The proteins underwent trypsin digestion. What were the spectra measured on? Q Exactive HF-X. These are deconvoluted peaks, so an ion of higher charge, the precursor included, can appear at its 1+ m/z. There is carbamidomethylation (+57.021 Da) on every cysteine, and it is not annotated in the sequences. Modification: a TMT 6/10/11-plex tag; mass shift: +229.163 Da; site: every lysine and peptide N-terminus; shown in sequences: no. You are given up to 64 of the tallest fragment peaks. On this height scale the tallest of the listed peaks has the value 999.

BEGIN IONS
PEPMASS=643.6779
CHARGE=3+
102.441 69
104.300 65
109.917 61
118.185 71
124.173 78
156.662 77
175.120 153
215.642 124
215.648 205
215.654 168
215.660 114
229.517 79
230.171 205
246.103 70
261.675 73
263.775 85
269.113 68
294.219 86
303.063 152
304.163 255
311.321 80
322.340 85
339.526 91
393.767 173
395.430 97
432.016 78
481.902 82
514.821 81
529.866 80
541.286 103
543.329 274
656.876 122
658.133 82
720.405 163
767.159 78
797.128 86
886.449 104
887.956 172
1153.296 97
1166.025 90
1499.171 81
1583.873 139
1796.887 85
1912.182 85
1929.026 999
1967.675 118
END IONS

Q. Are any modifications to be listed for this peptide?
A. Negative.

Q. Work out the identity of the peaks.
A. 175.12 y1; 230.17 cleaved tag; 294.22 b1++; 304.16 y2; 393.77 b3++; 514.82 b6++; 543.33 b7++; 720.41 b10++; 1929.03 precursor

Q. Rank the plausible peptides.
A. KAQGQGGPEQGEER 99%